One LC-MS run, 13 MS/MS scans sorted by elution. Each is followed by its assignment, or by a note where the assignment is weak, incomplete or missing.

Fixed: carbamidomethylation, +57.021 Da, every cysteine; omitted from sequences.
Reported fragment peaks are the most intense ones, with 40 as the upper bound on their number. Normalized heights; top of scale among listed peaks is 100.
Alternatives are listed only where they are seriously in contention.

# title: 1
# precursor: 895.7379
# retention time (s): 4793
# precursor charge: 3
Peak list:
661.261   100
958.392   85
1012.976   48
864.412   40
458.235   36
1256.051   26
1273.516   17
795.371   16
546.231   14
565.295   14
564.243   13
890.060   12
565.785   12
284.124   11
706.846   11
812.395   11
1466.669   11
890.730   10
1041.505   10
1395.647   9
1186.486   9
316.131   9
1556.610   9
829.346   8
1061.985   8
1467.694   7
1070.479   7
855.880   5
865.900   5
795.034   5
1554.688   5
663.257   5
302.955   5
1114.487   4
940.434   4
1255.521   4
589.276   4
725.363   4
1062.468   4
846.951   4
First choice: [Carbamyl]-MESRDPAQPMSPGEATQSGARPADR
Reliability: 0.90
Runners-up: none
PTMs: carbamylation on the N-terminus
Molecular formula: C106H173N37O41S2
Backbone bonds with an ion: 6 of 24
Taxon: Homo sapiens
Order not fixed by the main ion series: M1-Q8, P9-M10, P12-E14, A15-R21, P22-D24
Annotation: {"b8+": 958.392, "y17++": 864.412, "y4+": 458.235, "b24++": 1256.051, "b11+": 1273.516, "y11++": 565.295, "prec-NH3+++": 890.060, "internal DPA": 284.124, "y14++": 706.846, "y8-NH3+": 812.395, "y10-NH3+": 1041.505, "y14-NH3+": 1395.647, "b10+": 1186.486, "internal PMS": 316.131, "b16-H2O++": 855.880, "b21++": 1114.487, "b11-H2O+": 1255.521, "y7-NH3+": 725.363}

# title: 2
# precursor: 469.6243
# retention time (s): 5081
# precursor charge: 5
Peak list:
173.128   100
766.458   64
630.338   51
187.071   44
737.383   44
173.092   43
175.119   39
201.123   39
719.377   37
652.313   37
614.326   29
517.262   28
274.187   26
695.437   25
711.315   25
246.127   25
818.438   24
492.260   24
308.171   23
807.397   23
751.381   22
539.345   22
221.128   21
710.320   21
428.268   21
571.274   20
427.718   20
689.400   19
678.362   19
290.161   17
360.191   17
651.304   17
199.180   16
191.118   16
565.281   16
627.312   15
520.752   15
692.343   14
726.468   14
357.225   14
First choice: DAGLHCLELGHTGEAGPHAM[Oxidation]VR
Reliability: 0.90
Runners-up: none
PTMs: oxidation on M20
Molecular formula: C97H154N32O32S2
Backbone bonds with an ion: 7 of 21
Taxon: Homo sapiens
Order not fixed by the main ion series: D1-A2, G3-H11, G13-E14, A15-H18, A19-M20
Annotation: {"b2+": 187.071, "y1+": 175.119, "y2+": 274.187, "y4+": 492.260, "y11++": 571.274, "y8++": 427.718, "y10++": 520.752, "y3-CH4SO+": 357.225}

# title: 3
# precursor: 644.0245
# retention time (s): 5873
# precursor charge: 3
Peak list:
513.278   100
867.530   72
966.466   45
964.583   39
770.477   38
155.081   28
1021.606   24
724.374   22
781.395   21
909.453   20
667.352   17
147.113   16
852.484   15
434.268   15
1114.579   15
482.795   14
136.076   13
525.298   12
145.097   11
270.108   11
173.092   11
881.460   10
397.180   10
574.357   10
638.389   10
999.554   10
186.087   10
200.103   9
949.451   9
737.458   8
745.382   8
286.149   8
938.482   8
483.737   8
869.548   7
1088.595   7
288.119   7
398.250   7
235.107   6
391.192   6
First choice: RQLDPGGGQGPPPVTLAAAK
Reliability: 0.99
Runners-up: none
PTMs: none
Molecular formula: C84H140N26O26
Backbone bonds with an ion: 12 of 19
Taxon: Homo sapiens
Order not fixed by the main ion series: R1-L3, P5-G6, P13-V14, T15-A17
Annotation: {"b4+": 513.278, "y9+": 867.530, "b10+": 966.466, "y10+": 964.583, "y8+": 770.477, "internal PG": 155.081, "y11+": 1021.606, "b7+": 724.374, "b8+": 781.395, "b9+": 909.453, "b6+": 667.352, "y1+": 147.113, "y9++": 434.268, "y10++": 482.795, "y3++": 145.097, "internal DPG": 270.108, "a9+": 881.460, "internal PGGGQ": 397.180, "y6+": 574.357, "internal GQ": 186.087, "b10-NH3+": 949.451, "a10+": 938.482, "b10++": 483.737, "b3+": 398.250}

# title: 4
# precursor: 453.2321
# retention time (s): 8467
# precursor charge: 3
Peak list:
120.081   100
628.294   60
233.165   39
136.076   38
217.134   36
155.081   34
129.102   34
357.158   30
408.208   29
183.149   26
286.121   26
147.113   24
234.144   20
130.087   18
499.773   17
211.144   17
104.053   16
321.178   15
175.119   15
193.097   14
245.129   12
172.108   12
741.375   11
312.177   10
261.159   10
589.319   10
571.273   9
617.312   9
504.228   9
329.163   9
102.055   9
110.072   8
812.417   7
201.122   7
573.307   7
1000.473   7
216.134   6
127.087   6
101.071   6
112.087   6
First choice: FLPGMAIGYSSSK
Reliability: 0.99
Runners-up: none
PTMs: none
Molecular formula: C62H96N14O18S
Backbone bonds with an ion: 10 of 12
Taxon: Homo sapiens
Order not fixed by the main ion series: F1-L2, G4-M5
Annotation: {"imm(F)": 120.081, "y6+": 628.294, "a2+": 233.165, "imm(Y)": 136.076, "internal PG": 155.081, "y1-H2O+": 129.102, "internal PGMA": 357.158, "y4+": 408.208, "internal LP-CO": 183.149, "internal PGM": 286.121, "y1+": 147.113, "y2+": 234.144, "y1-NH3+": 130.087, "internal LP": 211.144, "imm(M)": 104.053, "y3+": 321.178, "y7+": 741.375, "b2+": 261.159, "a6+": 589.319, "y5+": 571.273, "b6+": 617.312, "y8+": 812.417, "y10+": 1000.473, "y2-H2O+": 216.134, "internal PG-CO": 127.087}

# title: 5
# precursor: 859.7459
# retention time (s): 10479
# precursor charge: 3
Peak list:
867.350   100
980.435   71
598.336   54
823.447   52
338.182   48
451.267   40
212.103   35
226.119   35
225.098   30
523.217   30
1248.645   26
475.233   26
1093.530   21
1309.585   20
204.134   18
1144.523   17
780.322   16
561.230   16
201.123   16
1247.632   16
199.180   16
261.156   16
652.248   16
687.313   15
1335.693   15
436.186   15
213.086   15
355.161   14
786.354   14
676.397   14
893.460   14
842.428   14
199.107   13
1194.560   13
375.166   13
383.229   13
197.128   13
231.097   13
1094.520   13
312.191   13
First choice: SHLIFPQPNYADTLISQESCEK
Reliability: 0.50
Runners-up: SHLIFPQPNYADTLISQ[Deamidated]QSCEK - 0.20; SHLIFPQPNYADTLISQQ[Deamidated]SCEK - 0.15
Annotation (first sequence): {"y7+": 867.350, "y8+": 980.435, "b5+": 598.336, "b7+": 823.447, "b3+": 338.182, "b4+": 451.267, "internal PN": 212.103, "internal PQ": 226.119, "b2+": 225.098, "y4+": 523.217, "y9+": 1093.530, "y11+": 1309.585, "y6+": 780.322, "internal PNYAD": 561.230, "internal IS": 201.123, "y3+": 436.186, "y10+": 1194.560, "internal PNY": 375.166}

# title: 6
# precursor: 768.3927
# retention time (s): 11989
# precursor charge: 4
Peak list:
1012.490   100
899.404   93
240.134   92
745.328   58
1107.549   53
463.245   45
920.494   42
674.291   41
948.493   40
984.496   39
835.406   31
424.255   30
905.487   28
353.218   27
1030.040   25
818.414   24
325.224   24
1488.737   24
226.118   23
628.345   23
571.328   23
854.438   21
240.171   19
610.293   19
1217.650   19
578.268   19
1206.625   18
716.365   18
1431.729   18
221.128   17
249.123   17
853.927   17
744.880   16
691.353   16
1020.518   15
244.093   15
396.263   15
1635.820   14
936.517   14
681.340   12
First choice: RM[Oxidation]PGTDAPGIPAALAFGPQVSDTLLDCRK
Reliability: 0.99
Runners-up: none
PTMs: oxidation on M2
Molecular formula: C132H216N38O42S2
Backbone bonds with an ion: 15 of 28
Taxon: Homo sapiens
Order not fixed by the main ion series: R1-D6, P8-G9, P11-L14, P18-Q19, T23-L24, C27-K29
Annotation: {"b10+": 1012.490, "b9+": 899.404, "internal PAA": 240.134, "b7+": 745.328, "y9+": 1107.549, "y3+": 463.245, "b6+": 674.291, "b10-CH4SO+": 948.493, "a10+": 984.496, "b9-CH4SO+": 835.406, "internal PAALA": 424.255, "y7+": 905.487, "internal IPAA": 353.218, "y19++": 1030.040, "y14++": 818.414, "y13+": 1488.737, "internal PQ": 226.118, "internal PAALAF": 571.328, "b6-CH4SO+": 610.293, "y4+": 578.268, "y10+": 1206.625, "y12++": 716.365, "y12+": 1431.729, "y15++": 853.927, "y13++": 744.880, "y5+": 691.353, "y8+": 1020.518, "y14+": 1635.820}

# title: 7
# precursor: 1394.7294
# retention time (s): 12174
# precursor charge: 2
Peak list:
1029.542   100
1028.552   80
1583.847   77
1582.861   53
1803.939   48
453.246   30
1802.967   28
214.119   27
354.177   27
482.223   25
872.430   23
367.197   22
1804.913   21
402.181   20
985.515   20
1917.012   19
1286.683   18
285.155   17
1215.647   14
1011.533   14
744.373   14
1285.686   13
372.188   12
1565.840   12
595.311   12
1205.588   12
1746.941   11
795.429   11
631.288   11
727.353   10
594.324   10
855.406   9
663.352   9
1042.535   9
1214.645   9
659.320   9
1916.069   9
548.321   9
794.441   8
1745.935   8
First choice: NVASVCLQIGYPTVASVPHSIIN[Deamidated]GYK
Reliability: 0.85
Runners-up: none
PTMs: deamidation on N23
Molecular formula: C125H198N32O38S
Backbone bonds with an ion: 16 of 25
Taxon: Homo sapiens
Order not fixed by the main ion series: N1-V2, V5-C6, P12-V14, S16-V17, P18-H19, S20-I21, G24-K26
Annotation: {"y9+": 1029.542, "y15+": 1583.847, "y17+": 1803.939, "b5-H2O+": 453.246, "b2+": 214.119, "b4-H2O+": 354.177, "y4+": 482.223, "b8+": 872.430, "y3+": 367.197, "internal CLQ": 402.181, "b9+": 985.515, "y18+": 1917.012, "y12+": 1286.683, "b3+": 285.155, "y11+": 1215.647, "y9-H2O+": 1011.533, "b7+": 744.373, "b4+": 372.188, "y15-H2O+": 1565.840, "y5+": 595.311, "b11+": 1205.588, "y7+": 795.429, "b6+": 631.288, "b7-NH3+": 727.353, "b8-NH3+": 855.406, "internal PHSIIN[Deamidated]": 663.352, "b10+": 1042.535, "internal PHSII": 548.321}

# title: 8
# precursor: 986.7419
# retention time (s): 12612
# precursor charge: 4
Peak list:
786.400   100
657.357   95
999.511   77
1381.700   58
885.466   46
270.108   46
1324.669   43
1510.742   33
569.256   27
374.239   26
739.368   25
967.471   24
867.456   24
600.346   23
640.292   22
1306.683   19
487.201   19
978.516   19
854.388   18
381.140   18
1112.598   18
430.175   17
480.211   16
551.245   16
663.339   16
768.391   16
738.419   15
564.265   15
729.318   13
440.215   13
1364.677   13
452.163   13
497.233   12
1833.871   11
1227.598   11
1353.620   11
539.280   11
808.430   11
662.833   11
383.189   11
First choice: AEGPDVAVDLPKGDINIEGPSMNIEGPDLNVEGPEGGLK as its M+1 isotope
Reliability: 0.85
Runners-up: none
PTMs: none
Molecular formula: C169H272N44O62S
Backbone bonds with an ion: 16 of 38
Taxon: Homo sapiens
Order not fixed by the main ion series: A1-V6, P11-D14, I15-I24, P27-D28, P34-E35, G36-K39
Annotation: {"y8+": 786.400, "y7+": 657.357, "y10+": 999.511, "y14+": 1381.700, "y9+": 885.466, "internal GPD": 270.108, "y13+": 1324.669, "y15+": 1510.742, "b6+": 569.256, "y4+": 374.239, "b8+": 739.368, "b10+": 967.471, "y9-H2O+": 867.456, "y6+": 600.346, "b7+": 640.292, "y13-H2O+": 1306.683, "b9+": 854.388, "y11+": 1112.598, "internal PSMN": 430.175, "b6-H2O+": 551.245, "y13++ iso1": 663.339, "y8-H2O+": 768.391, "internal PDLN": 440.215, "b14+": 1364.677, "b37-NH3++": 1833.871, "internal PDLNV": 539.280, "y13++": 662.833, "internal PDVA": 383.189}

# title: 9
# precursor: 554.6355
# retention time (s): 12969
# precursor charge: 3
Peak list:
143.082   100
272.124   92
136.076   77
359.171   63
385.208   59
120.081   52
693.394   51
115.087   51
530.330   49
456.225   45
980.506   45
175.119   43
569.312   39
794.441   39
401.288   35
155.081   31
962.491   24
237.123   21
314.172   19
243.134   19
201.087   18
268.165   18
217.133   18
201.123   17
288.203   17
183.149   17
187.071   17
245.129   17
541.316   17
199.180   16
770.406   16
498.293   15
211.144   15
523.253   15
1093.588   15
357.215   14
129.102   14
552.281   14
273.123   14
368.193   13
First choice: PFNPLLGETYELIR
Reliability: 0.99
Runners-up: none
PTMs: none
Molecular formula: C78H120N18O22
Backbone bonds with an ion: 11 of 13
Taxon: Homo sapiens
Order not fixed by the main ion series: P1-F2, G7-E8
Annotation: {"imm(Y)": 136.076, "b3+": 359.171, "imm(F)": 120.081, "y5+": 693.394, "y4+": 530.330, "b4+": 456.225, "y8+": 980.506, "y1+": 175.119, "b5+": 569.312, "y6+": 794.441, "y3+": 401.288, "y8-H2O+": 962.491, "internal EL": 243.134, "a2+": 217.133, "y2+": 288.203, "internal PL-CO": 183.149, "internal GE": 187.071, "b2+": 245.129, "a5+": 541.316, "internal PL": 211.144, "y9+": 1093.588, "b5-NH3+": 552.281}

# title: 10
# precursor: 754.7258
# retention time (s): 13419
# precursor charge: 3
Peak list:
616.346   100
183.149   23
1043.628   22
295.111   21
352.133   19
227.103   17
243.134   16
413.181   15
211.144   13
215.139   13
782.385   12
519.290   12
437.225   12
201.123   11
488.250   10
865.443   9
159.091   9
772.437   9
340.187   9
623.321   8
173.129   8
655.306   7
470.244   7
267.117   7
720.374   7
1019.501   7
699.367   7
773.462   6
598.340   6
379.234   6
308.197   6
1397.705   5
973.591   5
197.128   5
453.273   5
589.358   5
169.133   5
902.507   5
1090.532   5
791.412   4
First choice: LEPIPEWPPLASCGVPPFQK
Reliability: 0.90
Runners-up: none
PTMs: only the fixed ones
Molecular formula: C107H160N24O28S
Backbone bonds with an ion: 9 of 19
Taxon: Homo sapiens
Order not fixed by the main ion series: L1-E2, P5-W7, P8-L10, S12-C13, G14-V15, P17-K20
Annotation: {"y5+": 616.346, "internal PI-CO": 183.149, "internal EP": 227.103, "b2+": 243.134, "internal PEW": 413.181, "internal PI": 211.144, "a2+": 215.139, "y4+": 519.290, "b7+": 865.443, "imm(W)": 159.091, "y7+": 772.437, "b3+": 340.187, "internal PIPEW": 623.321, "internal PIPEWP": 720.374, "y9+": 1019.501, "y13++": 699.367, "internal PPLA": 379.234, "internal PIP": 308.197, "y13+": 1397.705, "internal VP": 197.128, "b4+": 453.273, "internal VP-CO": 169.133, "y10+": 1090.532}

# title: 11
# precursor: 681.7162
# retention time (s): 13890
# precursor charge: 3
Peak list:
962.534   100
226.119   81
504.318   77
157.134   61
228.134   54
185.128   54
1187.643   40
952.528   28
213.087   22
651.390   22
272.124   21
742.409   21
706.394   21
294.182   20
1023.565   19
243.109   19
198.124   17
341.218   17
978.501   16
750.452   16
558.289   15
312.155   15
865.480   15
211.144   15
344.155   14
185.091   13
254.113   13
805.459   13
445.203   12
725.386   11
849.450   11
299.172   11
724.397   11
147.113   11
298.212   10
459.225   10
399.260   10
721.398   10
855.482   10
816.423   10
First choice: ALLTTNQLPQPDVFPLFK as its M+1 isotope
Reliability: 0.90
Runners-up: none
PTMs: none
Molecular formula: C97H152N22O26
Backbone bonds with an ion: 12 of 17
Taxon: Homo sapiens
Order not fixed by the main ion series: A1-L2, T5-Q7, P9-Q10, P15-L16
Annotation: {"y8+": 962.534, "internal PQ": 226.119, "y4+": 504.318, "a2+": 157.134, "b2+": 185.128, "y10+": 1187.643, "internal PD": 213.087, "y5+": 651.390, "b7+": 742.409, "y2+": 294.182, "internal NQ": 243.109, "internal PQ-CO": 198.124, "y6+": 750.452, "internal PDV": 312.155, "y7+": 865.480, "internal LP": 211.144, "internal TNQ": 344.155, "internal PD-CO": 185.091, "internal TTNQ": 445.203, "b7-NH3+": 725.386, "b7-H2O+": 724.397, "y1+": 147.113, "b3+": 298.212, "internal PDVF": 459.225, "b4+": 399.260}

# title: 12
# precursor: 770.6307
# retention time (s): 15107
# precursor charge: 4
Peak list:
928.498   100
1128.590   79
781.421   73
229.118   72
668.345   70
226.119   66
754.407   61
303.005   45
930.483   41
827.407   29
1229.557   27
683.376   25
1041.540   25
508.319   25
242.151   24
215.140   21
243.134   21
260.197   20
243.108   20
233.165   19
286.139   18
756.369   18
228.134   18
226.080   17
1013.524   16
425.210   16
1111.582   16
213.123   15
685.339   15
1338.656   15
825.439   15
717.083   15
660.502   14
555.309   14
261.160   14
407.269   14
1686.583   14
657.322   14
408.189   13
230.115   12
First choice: LAYSN[Deamidated]GKDDEQNFIQNLSLFLCTFLK
Reliability: 0.40
Runners-up: LAYSNGKDDEQN[Deamidated]FIQNLSLFLCTFLK - 0.15; LAYSNGKDDEQNFIQN[Deamidated]LSLFLCTFLK - 0.15; LAYSNGKDDEQNFIQ[Deamidated]NLSLFLCTFLK - 0.10
Localization is not certain.
Annotation (first sequence): {"y7+": 928.498, "y9+": 1128.590, "y6+": 781.421, "y5+": 668.345, "y4+": 508.319, "y2+": 260.197, "y9-NH3+": 1111.582, "y3+": 407.269}

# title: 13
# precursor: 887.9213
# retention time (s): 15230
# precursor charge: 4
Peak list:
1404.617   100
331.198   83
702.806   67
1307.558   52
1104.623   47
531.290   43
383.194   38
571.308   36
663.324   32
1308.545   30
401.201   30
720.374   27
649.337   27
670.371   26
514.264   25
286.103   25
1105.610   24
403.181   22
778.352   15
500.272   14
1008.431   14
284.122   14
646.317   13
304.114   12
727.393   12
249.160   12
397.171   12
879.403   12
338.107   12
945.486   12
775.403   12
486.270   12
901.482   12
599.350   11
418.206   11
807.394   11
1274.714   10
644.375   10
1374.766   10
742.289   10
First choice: GFVNILMTSFLQYISSEVN[Deamidated]PPSDETDSSSAPSK
Reliability: 0.50
Runners-up: GFVNILMTSFLQ[Deamidated]YISSEVNPPSDETDSSSAPSK - 0.30; GFVNILMTSFLQYISSEVNPPSDETDSSSAPSK as its M+1 isotope - 0.05
Taxon: Homo sapiens
Annotation (first sequence): {"y14+": 1404.617, "y3+": 331.198, "y14++": 702.806, "y13+": 1307.558, "b5+": 531.290, "y7+": 663.324, "b5-NH3+": 514.264, "internal SSE-H2O": 286.103, "internal SSEV": 403.181, "y8+": 778.352, "y10+": 1008.431, "internal SSE": 304.114, "internal N[Deamidated]PPS": 397.171, "y9+": 879.403, "b9-H2O+": 945.486, "b7+": 775.403, "b4+": 418.206, "b6+": 644.375}

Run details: Biological source: Homo sapiens. Sample details: material: cell line; strain: JHOS2. Proteolytic enzyme: trypsin. Method used for fragmentation: HCD.